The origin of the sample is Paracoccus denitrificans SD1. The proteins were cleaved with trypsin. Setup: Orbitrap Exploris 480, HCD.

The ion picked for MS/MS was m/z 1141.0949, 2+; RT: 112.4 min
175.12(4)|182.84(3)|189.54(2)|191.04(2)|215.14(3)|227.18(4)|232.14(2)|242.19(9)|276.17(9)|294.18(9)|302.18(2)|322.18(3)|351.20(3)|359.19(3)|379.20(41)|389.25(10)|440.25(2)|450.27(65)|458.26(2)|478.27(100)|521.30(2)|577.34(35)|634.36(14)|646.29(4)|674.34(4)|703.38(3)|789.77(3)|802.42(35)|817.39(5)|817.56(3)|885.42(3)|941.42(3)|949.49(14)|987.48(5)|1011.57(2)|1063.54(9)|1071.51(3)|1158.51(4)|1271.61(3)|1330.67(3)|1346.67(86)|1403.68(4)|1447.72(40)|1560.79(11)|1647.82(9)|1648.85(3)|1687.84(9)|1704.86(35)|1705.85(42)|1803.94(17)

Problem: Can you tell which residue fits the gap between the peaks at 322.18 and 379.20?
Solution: The gap equals 57.02 and corresponds to glycine (G), which has a residue mass of 57.02.

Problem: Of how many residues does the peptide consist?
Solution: A total of 21 residues.

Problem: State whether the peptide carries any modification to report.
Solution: Yes, cyclisation to pyroglutamate on the N-terminus.

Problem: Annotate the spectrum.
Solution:
| m/z | ion |
|---|---|
| 175.12 | y1 |
| 276.17 | y2 |
| 389.25 | y3 |
| 802.42 | y7 |
| 949.49 | y8 |
| 1063.54 | y9 |
| 1346.67 | y11 |
| 1447.72 | y12 |
| 1560.79 | y13 |
| 1647.82 | y14 |
| 1704.86 | y15 |
| 1803.94 | y16 |
| 322.18 | b3 |
| 379.20 | b4 |
| 478.27 | b5 |
| 577.34 | b6 |
| 634.36 | b7 |
| 1687.84 | y15-NH3 |
| 703.38 | b8-H2O |
| 294.18 | a3 |
| 351.20 | a4 |
| 450.27 | a5 |
| 215.14 | int. IT |
| 359.19 | int. GSIT |
| 1705.85 | y15+i |

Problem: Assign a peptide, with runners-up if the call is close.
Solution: (pyro)-QPIGVVGSITPWNFPNAMITR, probability 0.99

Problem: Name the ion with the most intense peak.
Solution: The m/z 478.27 peak is b5, meaning the first 5 residues (QPIGV), charge 1+.

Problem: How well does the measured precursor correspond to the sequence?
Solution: Taking 1141.0935 as the calculated m/z, the error equals +1.2 ppm.